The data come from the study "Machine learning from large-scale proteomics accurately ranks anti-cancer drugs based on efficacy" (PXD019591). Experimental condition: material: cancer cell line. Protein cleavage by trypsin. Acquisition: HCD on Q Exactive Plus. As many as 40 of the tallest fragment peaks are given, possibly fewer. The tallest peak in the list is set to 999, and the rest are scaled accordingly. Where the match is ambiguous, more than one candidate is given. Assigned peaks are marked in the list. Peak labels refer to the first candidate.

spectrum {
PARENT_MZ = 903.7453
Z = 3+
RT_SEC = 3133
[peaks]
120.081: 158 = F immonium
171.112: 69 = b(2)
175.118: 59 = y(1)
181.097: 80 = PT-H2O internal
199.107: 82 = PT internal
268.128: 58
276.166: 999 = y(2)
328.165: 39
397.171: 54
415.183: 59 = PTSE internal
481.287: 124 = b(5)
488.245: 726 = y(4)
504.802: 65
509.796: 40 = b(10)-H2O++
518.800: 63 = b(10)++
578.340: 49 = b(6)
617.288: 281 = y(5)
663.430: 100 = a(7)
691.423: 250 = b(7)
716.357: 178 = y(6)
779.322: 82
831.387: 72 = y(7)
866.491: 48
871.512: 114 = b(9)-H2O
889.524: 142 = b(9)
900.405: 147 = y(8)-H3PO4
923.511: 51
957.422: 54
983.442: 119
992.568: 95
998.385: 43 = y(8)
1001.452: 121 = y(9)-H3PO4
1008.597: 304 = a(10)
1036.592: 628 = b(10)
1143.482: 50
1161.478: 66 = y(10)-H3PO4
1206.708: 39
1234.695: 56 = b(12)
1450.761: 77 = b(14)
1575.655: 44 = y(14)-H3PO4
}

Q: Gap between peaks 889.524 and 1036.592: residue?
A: The step is 147.068; phenylalanine (F) has residue mass 147.068 and matches it.

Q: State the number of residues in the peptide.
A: The peptide has 24 residues.

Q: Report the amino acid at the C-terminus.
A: R (arginine).

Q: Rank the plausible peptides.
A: LGPGRPLPTFPTSEC[Carbamidomethyl]TS[Phospho]DVEPDTR, probability 0.98

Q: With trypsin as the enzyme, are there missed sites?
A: Missed cleavages: none.

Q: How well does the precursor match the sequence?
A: Calc. m/z 903.7457, error -0.5 ppm.

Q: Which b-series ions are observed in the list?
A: b2, b5, b6, b7, b9, b10, b12 and b14.